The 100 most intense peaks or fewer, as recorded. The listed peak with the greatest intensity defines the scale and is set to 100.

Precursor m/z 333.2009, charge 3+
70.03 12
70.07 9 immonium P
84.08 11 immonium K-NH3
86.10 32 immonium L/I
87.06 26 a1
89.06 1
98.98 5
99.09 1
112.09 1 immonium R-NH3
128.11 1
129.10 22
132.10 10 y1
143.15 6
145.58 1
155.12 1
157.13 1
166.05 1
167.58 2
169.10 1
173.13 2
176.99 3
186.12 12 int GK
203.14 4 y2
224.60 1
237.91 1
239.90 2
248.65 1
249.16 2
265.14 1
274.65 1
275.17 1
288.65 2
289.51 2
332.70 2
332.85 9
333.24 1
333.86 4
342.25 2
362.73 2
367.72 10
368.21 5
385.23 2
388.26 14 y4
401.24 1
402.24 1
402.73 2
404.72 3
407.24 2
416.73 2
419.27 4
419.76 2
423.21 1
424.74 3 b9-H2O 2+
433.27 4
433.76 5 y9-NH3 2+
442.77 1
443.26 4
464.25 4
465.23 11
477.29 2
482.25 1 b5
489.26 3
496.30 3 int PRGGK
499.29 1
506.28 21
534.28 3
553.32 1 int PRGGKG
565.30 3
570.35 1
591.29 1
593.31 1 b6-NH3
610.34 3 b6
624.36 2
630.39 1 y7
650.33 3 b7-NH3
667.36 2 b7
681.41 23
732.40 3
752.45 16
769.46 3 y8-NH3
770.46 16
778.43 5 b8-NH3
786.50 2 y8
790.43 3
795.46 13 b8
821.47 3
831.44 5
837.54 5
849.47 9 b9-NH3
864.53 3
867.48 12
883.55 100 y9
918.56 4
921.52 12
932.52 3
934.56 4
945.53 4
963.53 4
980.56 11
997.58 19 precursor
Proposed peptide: NPRGGKGKAL, high
Modifications: none
Theoretical neutral mass: 996.5829 Da
Mass error: -2.0 ppm
Observed mass: 996.581 Da

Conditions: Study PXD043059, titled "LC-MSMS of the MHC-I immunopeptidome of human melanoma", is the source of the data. Sample organism: Homo sapiens. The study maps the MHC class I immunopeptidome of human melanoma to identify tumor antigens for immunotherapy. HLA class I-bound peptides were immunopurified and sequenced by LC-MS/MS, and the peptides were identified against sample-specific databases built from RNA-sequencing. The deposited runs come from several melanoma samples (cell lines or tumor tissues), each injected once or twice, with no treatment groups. Experimental condition: extract: MHC class I immunoprecipitated peptides. No protease step here; the peptides were measured undigested. Instrument: orbitrap.